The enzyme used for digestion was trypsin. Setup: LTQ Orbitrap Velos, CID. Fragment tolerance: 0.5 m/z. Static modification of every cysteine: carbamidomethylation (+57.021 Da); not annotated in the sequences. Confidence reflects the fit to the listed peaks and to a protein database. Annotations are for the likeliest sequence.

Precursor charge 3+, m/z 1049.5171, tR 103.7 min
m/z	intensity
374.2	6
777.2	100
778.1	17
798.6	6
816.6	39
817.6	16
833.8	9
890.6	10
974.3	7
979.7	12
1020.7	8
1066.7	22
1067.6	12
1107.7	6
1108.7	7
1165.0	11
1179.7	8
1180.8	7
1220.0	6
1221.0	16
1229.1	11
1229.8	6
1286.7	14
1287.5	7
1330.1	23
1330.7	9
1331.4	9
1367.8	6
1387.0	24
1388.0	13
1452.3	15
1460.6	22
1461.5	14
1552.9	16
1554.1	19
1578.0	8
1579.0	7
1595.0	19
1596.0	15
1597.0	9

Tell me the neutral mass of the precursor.
It comes to 3145.529 Da, via (m/z − 1.00728) × 3.

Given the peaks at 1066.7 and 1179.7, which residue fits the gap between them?
The residue matching the gap of 113.0 is leucine or isoleucine (L/I), residue mass 113.1.

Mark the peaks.
816.6: y7
979.7: y8 +Y
1066.7: y9 +S
1179.7: y10 +I
1552.9: y13 +PFE
777.2: y13++
833.8: y14++ +I
890.6: y15++ +N
1165.0: y20++
1229.1: y21++ +Q
1330.1: y23++ +SD
1387.0: y24++ +N
1460.6: y25++ +F
974.3: y25+++
1367.8: b12
1595.0: b14 +NI
798.6: y7-H2O
1220.0: y21-H2O++
817.6: y7 isotope
1067.6: y9 isotope
1180.8: y10 isotope
1554.1: y13 isotope
1596.0: b14 isotope

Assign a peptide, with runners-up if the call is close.
INFNSDQNSSFINIPFEISYPLDSEKK, probability 99%

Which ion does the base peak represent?
The peak at m/z 777.2 comes from y13++, that is, the last 13 residues (PFEISYPLDSEKK), charge 2+.

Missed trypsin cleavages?
Cleavage was missed after K26, for a total of 1.